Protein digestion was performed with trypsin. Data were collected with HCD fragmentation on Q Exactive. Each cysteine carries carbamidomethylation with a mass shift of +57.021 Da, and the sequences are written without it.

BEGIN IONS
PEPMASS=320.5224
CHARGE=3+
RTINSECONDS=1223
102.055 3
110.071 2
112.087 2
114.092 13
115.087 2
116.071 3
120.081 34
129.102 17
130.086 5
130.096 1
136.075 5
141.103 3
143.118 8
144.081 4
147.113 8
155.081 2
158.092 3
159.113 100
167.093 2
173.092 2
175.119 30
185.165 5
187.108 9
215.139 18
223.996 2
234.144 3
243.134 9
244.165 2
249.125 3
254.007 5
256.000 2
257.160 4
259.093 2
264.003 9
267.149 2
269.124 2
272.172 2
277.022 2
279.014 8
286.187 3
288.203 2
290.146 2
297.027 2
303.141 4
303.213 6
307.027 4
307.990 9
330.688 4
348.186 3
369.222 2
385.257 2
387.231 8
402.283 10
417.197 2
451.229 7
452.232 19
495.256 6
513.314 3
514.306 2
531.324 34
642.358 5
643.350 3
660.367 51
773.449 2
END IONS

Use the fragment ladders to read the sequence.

At charge 3+, a precursor m/z of 320.5224 gives a neutral mass of 958.545 Da.

Beginning at water plus a proton (19.018), read the y ions from the C-terminus:
y1 175.119: +156.101 = R
y2 303.213: +128.094 = K
y3 402.283: +99.070 = V
y4 531.324: +129.041 = E
y5 660.367: +129.043 = E
y6 773.449: +113.082 = L/I
Going from the last y ion to the whole peptide (MH+): 186.10 = possibly S + V

These singly charged ions give only part of the sequence: <gap 186.10>LEEVKR. L is written for L/I.

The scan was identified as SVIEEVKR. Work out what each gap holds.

186.10: SV, 186.100 by calculation
Total: 958.545 Da calculated, 958.545 Da from the precursor.

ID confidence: 99%
Peak identities: a2 159.113 | y5 660.367 | y4 531.324 | y1 175.119 | int(IE-CO) 215.139 | y3 402.283 | b2 187.108 | int(IE) 243.134 | y6++ 387.231 | y2 303.213 | y5-H2O 642.358 | y5++ 330.688 | y4-H2O++ 257.160 | y1-NH3 158.092 | y2-NH3 286.187 | y4-H2O 513.314 | immonium E 102.055 | immonium R-NH3 112.087 | y6 773.449 | y3-NH3 385.257 | int(EE) 259.093